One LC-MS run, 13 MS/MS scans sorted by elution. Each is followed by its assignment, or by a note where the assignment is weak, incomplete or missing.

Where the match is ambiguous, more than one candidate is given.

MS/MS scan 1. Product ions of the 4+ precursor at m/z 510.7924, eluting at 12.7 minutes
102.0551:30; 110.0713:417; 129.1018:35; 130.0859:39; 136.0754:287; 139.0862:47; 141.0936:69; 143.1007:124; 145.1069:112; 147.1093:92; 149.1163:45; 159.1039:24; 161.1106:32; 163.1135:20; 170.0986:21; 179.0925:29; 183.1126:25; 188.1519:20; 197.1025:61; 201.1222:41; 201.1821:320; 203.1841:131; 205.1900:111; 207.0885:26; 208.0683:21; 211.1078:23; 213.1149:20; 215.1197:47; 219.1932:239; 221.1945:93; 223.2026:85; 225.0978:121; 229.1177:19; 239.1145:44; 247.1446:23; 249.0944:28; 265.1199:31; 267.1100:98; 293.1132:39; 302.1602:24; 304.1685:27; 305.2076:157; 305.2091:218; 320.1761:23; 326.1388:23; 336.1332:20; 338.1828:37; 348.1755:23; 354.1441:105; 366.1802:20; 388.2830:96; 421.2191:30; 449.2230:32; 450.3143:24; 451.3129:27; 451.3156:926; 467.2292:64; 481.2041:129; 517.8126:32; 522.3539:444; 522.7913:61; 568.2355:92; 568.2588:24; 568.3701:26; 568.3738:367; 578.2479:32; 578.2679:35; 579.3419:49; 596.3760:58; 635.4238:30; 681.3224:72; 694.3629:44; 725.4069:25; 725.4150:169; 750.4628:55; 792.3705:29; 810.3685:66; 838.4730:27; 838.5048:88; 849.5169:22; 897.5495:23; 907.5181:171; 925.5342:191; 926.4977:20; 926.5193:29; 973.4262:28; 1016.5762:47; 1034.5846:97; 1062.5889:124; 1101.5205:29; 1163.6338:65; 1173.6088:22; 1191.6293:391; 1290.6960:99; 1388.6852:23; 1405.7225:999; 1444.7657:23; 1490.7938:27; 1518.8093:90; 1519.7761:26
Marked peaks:
102.0551	imm. E
110.0713	imm. H
136.0754	imm. Y
183.1126	LS-H2O internal
197.1025	SH-CO internal
201.1222	LS internal
207.0885	SH-H2O internal
211.1078	EV-H2O internal
225.0978	SH internal
229.1177	EV internal
239.1145	HE-CO internal
265.1199	YE-CO internal
267.1100	HE internal
293.1132	YE internal
338.1828	LSH internal
451.3156	y1
481.2041	HEVD internal
522.3539	y2
522.7913	b6-H2O 2+
568.3738	a2
579.3419	b2-NH3
596.3760	b2
694.3629	b9-H2O 2+
725.4150	b3
750.4628	y4
838.5048	b4
907.5181	b5-H2O
925.5342	b5
1062.5889	b6
1163.6338	a7
1173.6088	b7-H2O
1191.6293	b7
1290.6960	b8
1388.6852	b9-NH3
1405.7225	b9
1518.8093	b10
Matches:
  K[iTRAQ8plex]YELSHEVDLAK[iTRAQ8plex] - fair, 65%
  [iTRAQ8plex]-KYELSHEVDLAK[iTRAQ8plex] - speculative, 30%

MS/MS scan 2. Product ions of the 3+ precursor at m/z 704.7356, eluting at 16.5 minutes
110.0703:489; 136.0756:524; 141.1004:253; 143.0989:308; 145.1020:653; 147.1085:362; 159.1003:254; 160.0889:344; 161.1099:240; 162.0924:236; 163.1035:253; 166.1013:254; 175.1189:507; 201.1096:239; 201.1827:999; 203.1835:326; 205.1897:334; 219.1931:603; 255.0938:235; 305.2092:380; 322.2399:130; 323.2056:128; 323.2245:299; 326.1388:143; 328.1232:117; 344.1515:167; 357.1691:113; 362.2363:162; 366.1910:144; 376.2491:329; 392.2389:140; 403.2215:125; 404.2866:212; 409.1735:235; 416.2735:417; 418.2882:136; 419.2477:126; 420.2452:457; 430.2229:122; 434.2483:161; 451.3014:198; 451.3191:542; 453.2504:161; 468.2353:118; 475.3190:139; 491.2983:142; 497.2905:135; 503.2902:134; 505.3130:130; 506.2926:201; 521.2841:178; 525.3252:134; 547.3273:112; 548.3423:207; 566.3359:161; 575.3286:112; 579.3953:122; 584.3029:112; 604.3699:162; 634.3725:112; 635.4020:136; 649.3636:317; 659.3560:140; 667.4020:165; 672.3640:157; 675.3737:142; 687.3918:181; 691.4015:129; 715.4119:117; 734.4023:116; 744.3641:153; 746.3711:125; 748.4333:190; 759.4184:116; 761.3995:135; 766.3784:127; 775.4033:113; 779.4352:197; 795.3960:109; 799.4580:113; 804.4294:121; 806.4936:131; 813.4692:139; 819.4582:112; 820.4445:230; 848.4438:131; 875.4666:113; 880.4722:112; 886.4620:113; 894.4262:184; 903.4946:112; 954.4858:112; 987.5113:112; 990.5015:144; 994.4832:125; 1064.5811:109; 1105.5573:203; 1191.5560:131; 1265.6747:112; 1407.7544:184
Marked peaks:
376.2491	b1
434.2483	y5 2+
451.3191	y1
547.3273	y7 2+
548.3423	y2-H2O
566.3359	y2
667.4020	y3
687.3918	b10 2+
761.3995	b5
Matches:
  [iTRAQ8plex]-AGVDNTRLLEATDK[iTRAQ8plex] isolated at M+1 - tentative, 55%
  something else - tentative, 45%

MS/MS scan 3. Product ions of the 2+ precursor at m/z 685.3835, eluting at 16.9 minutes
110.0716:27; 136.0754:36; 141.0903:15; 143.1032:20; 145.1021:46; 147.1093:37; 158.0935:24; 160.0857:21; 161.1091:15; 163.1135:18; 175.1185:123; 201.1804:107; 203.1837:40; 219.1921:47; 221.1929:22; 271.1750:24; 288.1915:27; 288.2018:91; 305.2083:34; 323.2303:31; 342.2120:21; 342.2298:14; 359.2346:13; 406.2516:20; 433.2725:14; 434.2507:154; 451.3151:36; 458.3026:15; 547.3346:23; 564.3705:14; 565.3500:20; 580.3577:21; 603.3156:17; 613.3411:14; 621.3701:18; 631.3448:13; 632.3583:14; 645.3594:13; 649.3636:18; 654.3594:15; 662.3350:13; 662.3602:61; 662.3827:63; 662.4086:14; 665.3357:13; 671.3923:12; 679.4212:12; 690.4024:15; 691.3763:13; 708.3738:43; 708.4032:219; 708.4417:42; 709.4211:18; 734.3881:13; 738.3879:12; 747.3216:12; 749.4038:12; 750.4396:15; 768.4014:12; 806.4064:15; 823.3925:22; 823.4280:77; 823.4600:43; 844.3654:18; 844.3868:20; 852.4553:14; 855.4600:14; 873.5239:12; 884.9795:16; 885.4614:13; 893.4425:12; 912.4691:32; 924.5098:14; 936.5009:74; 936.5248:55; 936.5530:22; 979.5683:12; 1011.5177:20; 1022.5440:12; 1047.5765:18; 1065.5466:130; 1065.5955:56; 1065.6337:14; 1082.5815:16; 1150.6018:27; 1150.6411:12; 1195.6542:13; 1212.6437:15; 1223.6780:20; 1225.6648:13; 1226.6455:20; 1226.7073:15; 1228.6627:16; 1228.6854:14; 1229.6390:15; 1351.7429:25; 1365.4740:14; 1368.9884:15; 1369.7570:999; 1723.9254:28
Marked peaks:
136.0754	imm. Y
158.0935	y1-NH3
175.1185	y1
271.1750	y2-NH3
288.2018	y2
342.2120	y3-NH3
359.2346	y3
434.2507	b1
458.3026	y4
547.3346	b2
621.3701	y5
662.3602	b3
690.4024	y6-H2O
691.3763	y6-NH3
708.4032	y6
749.4038	b4
806.4064	y7-NH3
823.4280	y7
912.4691	b5
936.5248	y8
1011.5177	b6
1065.5466	b7-NH3
1082.5815	b7
1195.6542	b8
1369.7570	p
Matches:
  [iTRAQ8plex]-ELN[Deamidated]SYVALR - firm, 99%

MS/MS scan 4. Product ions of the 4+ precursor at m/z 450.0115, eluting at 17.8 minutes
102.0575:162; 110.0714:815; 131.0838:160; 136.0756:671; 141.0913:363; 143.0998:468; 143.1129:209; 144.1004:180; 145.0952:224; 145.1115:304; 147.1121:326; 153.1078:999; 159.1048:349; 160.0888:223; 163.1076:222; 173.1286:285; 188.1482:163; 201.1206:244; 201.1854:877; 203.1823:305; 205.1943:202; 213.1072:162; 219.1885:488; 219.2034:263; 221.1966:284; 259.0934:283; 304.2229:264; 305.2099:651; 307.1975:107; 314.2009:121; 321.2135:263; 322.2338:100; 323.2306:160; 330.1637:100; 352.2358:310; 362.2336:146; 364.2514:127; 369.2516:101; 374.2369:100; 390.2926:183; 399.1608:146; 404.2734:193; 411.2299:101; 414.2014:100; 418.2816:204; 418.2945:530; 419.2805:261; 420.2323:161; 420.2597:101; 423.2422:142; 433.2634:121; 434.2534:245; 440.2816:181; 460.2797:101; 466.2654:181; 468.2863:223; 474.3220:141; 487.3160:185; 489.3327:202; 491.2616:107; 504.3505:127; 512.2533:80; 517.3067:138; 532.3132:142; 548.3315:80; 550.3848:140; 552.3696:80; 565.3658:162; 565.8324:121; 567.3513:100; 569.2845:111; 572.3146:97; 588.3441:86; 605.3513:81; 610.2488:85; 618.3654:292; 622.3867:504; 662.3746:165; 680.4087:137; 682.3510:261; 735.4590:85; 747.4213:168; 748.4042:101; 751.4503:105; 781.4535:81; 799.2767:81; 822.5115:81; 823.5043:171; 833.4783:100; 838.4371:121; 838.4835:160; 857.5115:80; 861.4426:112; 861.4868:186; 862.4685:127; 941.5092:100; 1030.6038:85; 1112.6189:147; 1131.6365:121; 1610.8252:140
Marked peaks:
305.2099	cleaved tag
418.2945	b1
468.2863	y6 2+
489.3327	b2
548.3315	y2-NH3
565.3658	y2
605.3513	y3-NH3
618.3654	b3
622.3867	y3
735.4590	y4
747.4213	b4
822.5115	y5
Matches:
  [iTRAQ8plex]-IAEEN[Deamidated]ISLGNK[iTRAQ8plex] - tentative, 55%
  [iTRAQ8plex]-IAEENISLGNK[iTRAQ8plex] isolated at M+1 - speculative, 35%

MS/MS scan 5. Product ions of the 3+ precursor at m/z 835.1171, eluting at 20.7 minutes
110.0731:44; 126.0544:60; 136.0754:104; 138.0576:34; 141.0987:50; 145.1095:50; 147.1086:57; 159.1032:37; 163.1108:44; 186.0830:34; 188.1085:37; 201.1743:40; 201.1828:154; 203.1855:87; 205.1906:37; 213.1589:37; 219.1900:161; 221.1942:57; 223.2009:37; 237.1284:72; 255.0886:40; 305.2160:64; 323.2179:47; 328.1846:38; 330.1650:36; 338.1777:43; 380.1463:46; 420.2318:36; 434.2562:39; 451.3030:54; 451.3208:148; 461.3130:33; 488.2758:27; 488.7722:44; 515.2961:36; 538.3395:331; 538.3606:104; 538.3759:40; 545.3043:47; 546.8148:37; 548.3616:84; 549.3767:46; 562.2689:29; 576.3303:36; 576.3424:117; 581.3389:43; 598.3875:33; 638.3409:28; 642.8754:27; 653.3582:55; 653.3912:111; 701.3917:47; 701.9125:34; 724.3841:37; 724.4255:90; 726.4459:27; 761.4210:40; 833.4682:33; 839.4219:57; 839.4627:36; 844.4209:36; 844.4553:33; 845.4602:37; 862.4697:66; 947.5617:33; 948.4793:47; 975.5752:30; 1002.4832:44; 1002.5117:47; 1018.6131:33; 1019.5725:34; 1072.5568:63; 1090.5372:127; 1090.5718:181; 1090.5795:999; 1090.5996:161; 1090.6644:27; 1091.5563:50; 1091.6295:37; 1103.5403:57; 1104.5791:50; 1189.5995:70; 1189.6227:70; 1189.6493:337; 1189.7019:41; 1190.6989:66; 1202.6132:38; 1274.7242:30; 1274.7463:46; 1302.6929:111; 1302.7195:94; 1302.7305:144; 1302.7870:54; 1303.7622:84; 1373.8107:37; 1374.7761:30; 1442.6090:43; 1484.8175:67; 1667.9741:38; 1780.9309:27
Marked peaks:
136.0754	imm. Y
328.1846	LN[Deamidated]V internal
330.1650	TLN[Deamidated] internal
380.1463	TYD internal
451.3208	y1
461.3130	b1
488.2758	b6 2+
576.3424	b2
642.8754	b9-H2O 2+
701.3917	b10 2+
761.4210	b4
833.4682	b12 2+
844.4553	b5-H2O
862.4697	b5
1072.5568	b7-H2O
1090.5795	b7
1189.6493	b8
1302.7305	b9
1484.8175	b11-H2O
1780.9309	b13
Matches:
  [iTRAQ8plex]-RDGQTLN[Deamidated]VLVTYDANSK[iTRAQ8plex] - good, 90%

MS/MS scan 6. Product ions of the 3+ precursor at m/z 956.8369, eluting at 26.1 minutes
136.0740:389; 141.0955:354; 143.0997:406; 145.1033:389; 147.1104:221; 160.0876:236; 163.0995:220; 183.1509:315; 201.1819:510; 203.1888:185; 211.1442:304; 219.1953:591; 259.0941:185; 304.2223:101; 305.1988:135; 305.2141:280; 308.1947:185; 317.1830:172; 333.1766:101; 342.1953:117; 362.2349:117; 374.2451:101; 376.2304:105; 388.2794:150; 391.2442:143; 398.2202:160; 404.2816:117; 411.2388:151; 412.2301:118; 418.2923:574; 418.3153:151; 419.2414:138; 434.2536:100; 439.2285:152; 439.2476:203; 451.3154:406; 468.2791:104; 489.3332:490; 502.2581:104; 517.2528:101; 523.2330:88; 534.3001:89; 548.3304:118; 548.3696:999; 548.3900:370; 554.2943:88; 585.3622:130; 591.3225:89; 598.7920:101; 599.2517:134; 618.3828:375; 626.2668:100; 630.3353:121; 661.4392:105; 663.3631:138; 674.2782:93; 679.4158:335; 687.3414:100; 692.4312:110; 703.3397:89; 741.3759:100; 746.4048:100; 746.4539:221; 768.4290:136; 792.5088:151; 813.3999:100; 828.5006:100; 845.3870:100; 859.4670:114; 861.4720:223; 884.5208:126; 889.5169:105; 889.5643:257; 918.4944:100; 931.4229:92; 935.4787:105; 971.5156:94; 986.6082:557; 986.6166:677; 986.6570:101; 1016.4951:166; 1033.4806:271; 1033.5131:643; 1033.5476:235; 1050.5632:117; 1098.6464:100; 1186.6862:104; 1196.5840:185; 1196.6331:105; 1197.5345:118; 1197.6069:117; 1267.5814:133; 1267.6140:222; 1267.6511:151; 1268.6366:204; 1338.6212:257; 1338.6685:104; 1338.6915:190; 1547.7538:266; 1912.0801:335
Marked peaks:
136.0740	imm. Y
305.2141	cleaved tag
418.2923	b1
451.3154	y1
489.3332	b2
548.3696	y2
618.3828	b3
679.4158	y3
746.4539	b4
792.5088	y4
861.4720	b5
889.5643	y5
918.4944	b6
986.6082	y6
1016.4951	b7-NH3
1033.5131	b7
1098.6464	y7-NH3
1186.6862	y8
1196.5840	b8
1267.6140	b9
1338.6685	b10
Matches:
  [iTRAQ8plex]-IAEQN[Deamidated]GDYAATGSVAEPPLMPK[iTRAQ8plex] - good, 95%

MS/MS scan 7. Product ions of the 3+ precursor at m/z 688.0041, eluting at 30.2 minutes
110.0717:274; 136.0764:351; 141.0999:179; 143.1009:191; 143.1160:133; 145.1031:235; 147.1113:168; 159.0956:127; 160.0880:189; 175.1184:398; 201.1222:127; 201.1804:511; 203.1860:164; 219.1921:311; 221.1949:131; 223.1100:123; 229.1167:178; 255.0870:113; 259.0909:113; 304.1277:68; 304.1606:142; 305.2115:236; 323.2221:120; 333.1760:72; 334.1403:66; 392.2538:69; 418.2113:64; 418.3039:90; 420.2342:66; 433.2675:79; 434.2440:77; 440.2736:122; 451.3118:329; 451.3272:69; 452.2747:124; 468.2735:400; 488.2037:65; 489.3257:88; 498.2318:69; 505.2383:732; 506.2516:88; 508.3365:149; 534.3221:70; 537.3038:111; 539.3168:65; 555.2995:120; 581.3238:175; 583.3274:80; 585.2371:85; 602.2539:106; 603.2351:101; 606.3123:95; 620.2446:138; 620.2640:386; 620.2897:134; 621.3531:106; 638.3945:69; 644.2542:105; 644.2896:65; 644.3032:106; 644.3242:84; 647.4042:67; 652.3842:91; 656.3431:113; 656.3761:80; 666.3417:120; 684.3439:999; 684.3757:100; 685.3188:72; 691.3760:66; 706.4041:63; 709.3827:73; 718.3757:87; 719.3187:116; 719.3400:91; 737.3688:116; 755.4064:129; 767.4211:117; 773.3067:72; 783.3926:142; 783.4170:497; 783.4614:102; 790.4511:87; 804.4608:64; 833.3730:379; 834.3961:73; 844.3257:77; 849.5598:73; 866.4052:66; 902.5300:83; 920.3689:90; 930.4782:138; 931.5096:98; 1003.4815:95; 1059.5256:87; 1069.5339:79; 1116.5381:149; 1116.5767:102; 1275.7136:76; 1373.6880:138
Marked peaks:
136.0764	imm. Y
175.1184	y1
304.1606	y2
305.2115	cleaved tag
334.1403	FEG internal
418.2113	y3
440.2736	a1
468.2735	b1
488.2037	y4-NH3
505.2383	y4
537.3038	b2-H2O
555.2995	b2
602.2539	y5-H2O
603.2351	y5-NH3
620.2640	y5
656.3431	a3
666.3417	b3-H2O
684.3439	b3
719.3400	y6
783.4170	b4
833.3730	y7
930.4782	b5
1003.4815	y9
1059.5256	b6
1116.5381	b7
Matches:
  [iTRAQ8plex]-YSEVFEGINVN[Deamidated]SNER - firm, 99%

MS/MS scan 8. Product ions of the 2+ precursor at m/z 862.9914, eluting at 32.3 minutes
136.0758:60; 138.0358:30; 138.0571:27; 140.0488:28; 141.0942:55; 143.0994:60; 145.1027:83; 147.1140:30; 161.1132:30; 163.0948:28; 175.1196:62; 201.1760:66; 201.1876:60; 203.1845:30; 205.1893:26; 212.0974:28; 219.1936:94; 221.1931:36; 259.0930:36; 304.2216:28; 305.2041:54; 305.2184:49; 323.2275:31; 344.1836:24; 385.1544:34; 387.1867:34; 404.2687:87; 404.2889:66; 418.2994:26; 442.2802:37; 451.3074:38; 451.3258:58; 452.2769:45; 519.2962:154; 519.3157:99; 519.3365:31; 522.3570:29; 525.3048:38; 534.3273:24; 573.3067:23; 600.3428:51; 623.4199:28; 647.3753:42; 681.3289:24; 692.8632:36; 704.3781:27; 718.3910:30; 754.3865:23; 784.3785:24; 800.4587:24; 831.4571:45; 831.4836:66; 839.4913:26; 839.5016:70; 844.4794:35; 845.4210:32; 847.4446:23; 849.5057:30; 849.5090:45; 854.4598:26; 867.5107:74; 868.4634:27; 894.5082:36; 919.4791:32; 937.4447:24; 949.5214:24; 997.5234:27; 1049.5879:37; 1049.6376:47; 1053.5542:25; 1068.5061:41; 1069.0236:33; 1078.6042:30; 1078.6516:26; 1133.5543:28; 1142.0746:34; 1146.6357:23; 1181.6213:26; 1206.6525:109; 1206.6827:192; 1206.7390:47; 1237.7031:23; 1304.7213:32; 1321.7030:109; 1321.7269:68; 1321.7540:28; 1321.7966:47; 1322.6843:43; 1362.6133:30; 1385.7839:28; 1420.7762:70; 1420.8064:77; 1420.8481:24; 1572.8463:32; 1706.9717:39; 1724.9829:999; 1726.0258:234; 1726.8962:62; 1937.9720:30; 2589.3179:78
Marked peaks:
136.0758	imm. Y
175.1196	y1
404.2889	b1
519.3157	b2
600.3428	y6-H2O
647.3753	b3
718.3910	b4
831.4836	b5
894.5082	y8
1078.6042	y10
1206.6827	y11
1304.7213	b9-NH3
1321.7030	y12
1321.7540	b9
1724.9829	p
Matches:
  [iTRAQ8plex]-VN[Deamidated]QAIYLLTTGAR - firm, 99%

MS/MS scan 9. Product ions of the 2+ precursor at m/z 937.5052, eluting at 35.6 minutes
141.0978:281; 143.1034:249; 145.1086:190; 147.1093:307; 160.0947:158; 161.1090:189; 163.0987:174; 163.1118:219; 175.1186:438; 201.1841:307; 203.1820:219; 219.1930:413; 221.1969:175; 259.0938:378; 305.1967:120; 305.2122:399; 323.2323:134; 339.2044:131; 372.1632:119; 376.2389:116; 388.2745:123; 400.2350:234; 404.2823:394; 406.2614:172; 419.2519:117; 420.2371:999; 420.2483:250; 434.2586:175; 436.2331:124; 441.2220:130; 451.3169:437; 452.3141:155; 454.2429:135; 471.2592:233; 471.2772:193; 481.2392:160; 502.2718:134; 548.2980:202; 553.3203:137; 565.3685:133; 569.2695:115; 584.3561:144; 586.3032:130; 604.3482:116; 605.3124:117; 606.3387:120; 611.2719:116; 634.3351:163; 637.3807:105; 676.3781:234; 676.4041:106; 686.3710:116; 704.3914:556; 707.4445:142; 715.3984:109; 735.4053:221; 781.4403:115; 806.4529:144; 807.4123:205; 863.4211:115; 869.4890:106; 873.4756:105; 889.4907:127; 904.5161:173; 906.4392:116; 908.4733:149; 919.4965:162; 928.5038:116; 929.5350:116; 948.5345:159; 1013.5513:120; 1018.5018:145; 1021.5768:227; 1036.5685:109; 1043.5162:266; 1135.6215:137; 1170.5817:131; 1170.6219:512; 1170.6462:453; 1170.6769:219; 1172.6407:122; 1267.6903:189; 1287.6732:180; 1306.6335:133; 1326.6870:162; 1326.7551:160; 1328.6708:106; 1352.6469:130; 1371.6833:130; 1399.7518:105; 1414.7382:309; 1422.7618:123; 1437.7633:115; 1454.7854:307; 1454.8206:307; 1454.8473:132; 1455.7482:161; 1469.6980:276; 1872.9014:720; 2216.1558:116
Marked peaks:
175.1186	y1
305.2122	cleaved tag
339.2044	LPGA internal
420.2371	b1
454.2429	y5-NH3
471.2592	y5
548.2980	b2
584.3561	y6
605.3124	b3
686.3710	b4-H2O
704.3914	b4
715.3984	y7
873.4756	y9
928.5038	p-H2O 2+
1170.6219	y12
1437.7633	y15-NH3
1454.7854	y15
Matches:
  [iTRAQ8plex]-N[Deamidated]QGVPSLASMLPGAAR - good, 95%

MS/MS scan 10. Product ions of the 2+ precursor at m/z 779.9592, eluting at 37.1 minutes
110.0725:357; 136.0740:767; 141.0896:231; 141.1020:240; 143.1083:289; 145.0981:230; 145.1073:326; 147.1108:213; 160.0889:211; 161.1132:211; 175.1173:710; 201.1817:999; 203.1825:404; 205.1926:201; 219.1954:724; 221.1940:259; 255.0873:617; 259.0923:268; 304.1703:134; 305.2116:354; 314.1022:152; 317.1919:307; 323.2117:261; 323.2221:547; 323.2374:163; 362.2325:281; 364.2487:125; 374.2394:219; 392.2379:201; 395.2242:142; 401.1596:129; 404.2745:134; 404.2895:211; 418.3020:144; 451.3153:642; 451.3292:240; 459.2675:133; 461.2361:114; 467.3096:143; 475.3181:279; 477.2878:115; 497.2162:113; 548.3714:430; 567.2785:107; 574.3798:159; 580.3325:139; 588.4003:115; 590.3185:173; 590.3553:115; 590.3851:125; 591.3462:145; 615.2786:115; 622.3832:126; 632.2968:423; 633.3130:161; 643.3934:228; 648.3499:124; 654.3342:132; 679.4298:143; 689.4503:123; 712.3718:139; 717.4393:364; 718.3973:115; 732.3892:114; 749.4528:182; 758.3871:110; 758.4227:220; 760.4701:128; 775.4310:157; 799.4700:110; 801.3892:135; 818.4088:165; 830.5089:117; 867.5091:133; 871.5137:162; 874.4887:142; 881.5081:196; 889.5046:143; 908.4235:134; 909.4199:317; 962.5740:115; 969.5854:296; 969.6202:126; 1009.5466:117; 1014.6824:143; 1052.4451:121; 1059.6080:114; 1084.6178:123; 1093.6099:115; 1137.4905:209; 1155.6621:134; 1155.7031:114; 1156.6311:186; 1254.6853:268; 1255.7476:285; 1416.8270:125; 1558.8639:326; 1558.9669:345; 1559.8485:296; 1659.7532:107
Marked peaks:
175.1173	y1
305.2116	cleaved tag
404.2745	b1
459.2675	y4
475.3181	b2
590.3553	b3
799.4700	y7
874.4887	b6
881.5081	y8-NH3
969.5854	y9
1084.6178	y10
1155.6621	y11
Matches:
  [iTRAQ8plex]-VAN[Deamidated]AVNLIGQVR - tentative, 60%
  something else - tentative, 40%

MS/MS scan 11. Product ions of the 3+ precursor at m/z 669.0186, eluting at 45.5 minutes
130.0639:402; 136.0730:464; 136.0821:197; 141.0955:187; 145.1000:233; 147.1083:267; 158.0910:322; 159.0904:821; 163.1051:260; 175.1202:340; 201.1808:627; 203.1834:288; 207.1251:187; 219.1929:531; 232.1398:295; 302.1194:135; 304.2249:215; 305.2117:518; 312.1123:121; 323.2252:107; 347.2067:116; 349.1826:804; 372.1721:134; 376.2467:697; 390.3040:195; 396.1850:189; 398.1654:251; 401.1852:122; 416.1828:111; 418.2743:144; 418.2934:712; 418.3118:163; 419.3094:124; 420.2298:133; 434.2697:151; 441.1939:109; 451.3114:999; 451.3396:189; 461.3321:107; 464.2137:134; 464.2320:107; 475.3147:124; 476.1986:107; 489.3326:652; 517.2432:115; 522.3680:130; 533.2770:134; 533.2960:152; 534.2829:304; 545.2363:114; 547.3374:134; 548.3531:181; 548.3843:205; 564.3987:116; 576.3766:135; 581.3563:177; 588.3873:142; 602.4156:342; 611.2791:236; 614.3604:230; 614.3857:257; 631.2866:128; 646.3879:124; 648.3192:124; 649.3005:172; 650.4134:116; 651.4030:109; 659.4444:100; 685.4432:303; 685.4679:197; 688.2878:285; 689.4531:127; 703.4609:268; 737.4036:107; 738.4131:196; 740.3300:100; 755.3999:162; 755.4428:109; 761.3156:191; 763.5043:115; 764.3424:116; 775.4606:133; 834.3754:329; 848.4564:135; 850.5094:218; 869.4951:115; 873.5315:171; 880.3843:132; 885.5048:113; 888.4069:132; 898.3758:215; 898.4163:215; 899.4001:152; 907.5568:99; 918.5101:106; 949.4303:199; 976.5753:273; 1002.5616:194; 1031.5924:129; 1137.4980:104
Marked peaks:
158.0910	y1-NH3
175.1202	y1
305.2117	cleaved tag
349.1826	y3
376.2467	b1
441.1939	y8-NH3 2+
461.3321	a2
464.2137	y4
489.3326	b2
602.4156	b3
611.2791	y5
685.4432	b4-H2O
703.4609	b4
740.3300	y6
880.3843	y8-H2O
898.3758	y8
907.5568	b6
976.5753	b7-H2O
1137.4980	y11-H2O
Matches:
  [iTRAQ8plex]-ALLTFGSIGTEFN[Deamidated]SSR - firm, 99%

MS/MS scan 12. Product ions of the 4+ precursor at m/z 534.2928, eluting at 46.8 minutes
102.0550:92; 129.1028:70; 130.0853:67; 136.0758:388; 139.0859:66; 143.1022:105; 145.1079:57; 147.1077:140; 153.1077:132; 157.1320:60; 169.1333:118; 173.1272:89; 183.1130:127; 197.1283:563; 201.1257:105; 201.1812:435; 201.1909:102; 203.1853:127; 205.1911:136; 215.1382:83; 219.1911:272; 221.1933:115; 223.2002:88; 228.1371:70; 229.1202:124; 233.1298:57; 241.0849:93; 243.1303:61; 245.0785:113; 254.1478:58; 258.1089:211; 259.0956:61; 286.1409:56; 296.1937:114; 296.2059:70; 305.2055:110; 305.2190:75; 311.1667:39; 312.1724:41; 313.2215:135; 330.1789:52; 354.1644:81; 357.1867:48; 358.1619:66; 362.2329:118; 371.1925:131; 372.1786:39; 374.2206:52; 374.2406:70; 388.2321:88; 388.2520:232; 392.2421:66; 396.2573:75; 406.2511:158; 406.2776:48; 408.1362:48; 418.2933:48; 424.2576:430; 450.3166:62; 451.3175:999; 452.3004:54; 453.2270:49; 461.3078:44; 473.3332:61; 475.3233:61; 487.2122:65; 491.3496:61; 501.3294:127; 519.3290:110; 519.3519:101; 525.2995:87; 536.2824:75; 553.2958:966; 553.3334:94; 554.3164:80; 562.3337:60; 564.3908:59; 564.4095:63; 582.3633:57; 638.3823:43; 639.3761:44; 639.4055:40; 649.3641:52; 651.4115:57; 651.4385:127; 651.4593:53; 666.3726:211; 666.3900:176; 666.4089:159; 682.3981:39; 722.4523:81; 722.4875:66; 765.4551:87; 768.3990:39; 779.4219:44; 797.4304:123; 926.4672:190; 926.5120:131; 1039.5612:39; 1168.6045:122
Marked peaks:
102.0550	imm. E
136.0758	imm. Y
451.3175	y1
491.3496	a2
501.3294	b2-H2O
519.3519	b2
582.3633	y2
639.3761	y3
682.3981	b3
779.4219	b4-H2O
797.4304	b4
926.4672	b5
1039.5612	b6
1168.6045	b7
Matches:
  [iTRAQ8plex]-TLYN[Deamidated]ELEVVEGMK[iTRAQ8plex] - firm, 99%

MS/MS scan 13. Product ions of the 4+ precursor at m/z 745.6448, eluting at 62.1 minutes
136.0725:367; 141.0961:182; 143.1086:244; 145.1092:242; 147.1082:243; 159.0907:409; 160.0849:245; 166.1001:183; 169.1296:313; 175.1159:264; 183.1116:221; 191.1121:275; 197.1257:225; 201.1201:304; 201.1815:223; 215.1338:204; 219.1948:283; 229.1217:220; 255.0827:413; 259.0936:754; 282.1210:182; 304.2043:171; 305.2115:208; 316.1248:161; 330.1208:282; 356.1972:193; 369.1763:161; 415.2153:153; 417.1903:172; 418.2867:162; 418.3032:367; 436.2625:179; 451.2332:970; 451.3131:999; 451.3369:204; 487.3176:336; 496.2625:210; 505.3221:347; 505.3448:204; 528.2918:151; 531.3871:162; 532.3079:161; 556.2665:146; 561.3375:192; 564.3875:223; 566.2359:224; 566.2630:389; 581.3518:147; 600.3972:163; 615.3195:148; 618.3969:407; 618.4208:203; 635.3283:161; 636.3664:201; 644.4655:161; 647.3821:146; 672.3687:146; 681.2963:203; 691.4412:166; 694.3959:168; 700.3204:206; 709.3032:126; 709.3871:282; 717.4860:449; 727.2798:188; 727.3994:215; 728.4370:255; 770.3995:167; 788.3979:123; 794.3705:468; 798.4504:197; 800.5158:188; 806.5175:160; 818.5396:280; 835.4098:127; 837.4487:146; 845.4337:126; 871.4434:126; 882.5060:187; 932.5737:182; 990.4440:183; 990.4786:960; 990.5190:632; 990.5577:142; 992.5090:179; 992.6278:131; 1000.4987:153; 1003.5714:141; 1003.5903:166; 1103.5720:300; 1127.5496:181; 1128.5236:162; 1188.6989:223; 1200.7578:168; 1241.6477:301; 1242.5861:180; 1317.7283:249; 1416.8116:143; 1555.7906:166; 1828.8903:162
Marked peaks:
175.1159	y1
418.3032	b1
451.2332	y3
487.3176	b2-H2O
505.3221	b2
566.2630	y4
600.3972	b3-H2O
618.4208	b3
681.2963	y5
717.4860	b4
794.3705	y6
800.5158	b5-H2O
818.5396	b5
932.5737	b6
990.4786	y8
1003.5903	b7
1103.5720	y9
1188.6989	b9
1317.7283	b10
1416.8116	b11
Matches:
  [iTRAQ8plex]-LSLVTNAQGEVMESLLPVLDN[Deamidated]FER - firm, 99%

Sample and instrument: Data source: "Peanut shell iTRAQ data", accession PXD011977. The sample material stems from Arachis hypogaea. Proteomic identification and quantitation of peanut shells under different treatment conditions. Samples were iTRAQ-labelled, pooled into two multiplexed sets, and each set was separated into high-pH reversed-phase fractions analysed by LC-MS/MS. The protease used was trypsin. Mass spectrometer: TripleTOF 5600.